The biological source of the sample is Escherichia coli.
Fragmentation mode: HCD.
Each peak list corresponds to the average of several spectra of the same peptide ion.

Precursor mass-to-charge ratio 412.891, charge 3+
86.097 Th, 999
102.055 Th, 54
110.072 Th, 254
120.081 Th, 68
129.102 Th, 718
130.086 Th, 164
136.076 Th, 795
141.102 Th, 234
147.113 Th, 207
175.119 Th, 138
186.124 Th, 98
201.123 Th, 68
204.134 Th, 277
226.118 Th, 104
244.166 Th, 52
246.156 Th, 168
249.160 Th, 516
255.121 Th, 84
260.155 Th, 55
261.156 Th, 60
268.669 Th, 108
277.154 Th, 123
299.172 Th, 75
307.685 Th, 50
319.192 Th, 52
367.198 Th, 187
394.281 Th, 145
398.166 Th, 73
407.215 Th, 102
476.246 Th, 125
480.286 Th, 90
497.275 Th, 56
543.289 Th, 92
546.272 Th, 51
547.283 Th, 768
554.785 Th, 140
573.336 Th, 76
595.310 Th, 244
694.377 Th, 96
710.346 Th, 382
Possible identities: {"KDGNKVDLYGK": 0.99}
Modifications: none | Molecular formula: C54H89N15O18 | Monoisotopic mass: 1235.6510 Da | Intensity explained: 63% | Bond coverage: 8 of 10 | Protein match: Outer membrane porin F (ompF, P02931) | Location: 28-38 | Organism: Escherichia coli | Residues whose order the peaks leave open: G3-K5
Peaks accounted for:
m/z 147.113: y1 +K
m/z 204.134: y2 +G
m/z 367.198: y3 +Y
m/z 480.286: y4 +L
m/z 595.310: y5 +D
m/z 694.377: y6 +V
m/z 497.275: y9²⁺ +GNK
m/z 554.785: y10²⁺ +D
m/z 543.289: b5
m/z 129.102: y1-H2O
m/z 130.086: y1-NH3
m/z 186.124: y2-H2O
m/z 546.272: y10-NH3²⁺
m/z 226.118: b2-H2O
m/z 398.166: b4-NH3
m/z 407.215: precursor-NH3³⁺
m/z 249.160: int LY-CO
m/z 277.154: int LY
m/z 86.097: imm. L/I
m/z 136.076: imm. Y